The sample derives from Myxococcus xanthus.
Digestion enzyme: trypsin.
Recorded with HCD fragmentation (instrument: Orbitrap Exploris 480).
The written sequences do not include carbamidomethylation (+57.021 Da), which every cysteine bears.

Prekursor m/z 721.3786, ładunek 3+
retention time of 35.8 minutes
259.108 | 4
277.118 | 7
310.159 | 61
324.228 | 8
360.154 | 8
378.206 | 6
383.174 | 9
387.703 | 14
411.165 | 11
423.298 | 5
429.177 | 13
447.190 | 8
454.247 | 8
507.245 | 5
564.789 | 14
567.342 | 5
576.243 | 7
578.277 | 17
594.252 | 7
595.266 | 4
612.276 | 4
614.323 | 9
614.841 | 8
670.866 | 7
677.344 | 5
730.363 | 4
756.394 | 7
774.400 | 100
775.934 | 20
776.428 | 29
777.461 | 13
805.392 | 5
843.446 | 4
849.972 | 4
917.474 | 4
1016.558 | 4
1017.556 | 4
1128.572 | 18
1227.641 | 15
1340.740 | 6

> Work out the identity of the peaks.
507.25,y(5)
578.28,y(6)
677.34,y(7)
774.40,y(8)
387.70,y(8)^2+
1128.57,y(9)
564.79,y(9)^2+
1227.64,y(10)
614.32,y(10)^2+
670.87,y(11)^2+
775.93,y(13)^2+
277.12,b(2)
756.39,y(8)-18
259.11,b(2)-18
360.15,b(3)-18
447.19,b(4)-18
594.25,b(5)-18
917.47,b(8)-18
324.23,int(PLI)
423.30,int(PLIV)
454.25,int(VK(+226.08))

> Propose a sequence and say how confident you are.
EFTSFPLIVK(+226.08)PVAEGSSK
P(correct): 0.90

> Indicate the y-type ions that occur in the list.
y5, y6, y7, y8, y9, y10, y11 and y13.

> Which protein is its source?
D-alanine--D-alanine ligase (BHS09_20155, A0AAE6G1V8), residues 485 to 502.

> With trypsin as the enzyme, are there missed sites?
Zero.

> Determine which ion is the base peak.
Peak at m/z 774.400, assigned y(8): the last 8 residues (PVAEGSSK), charge 1+.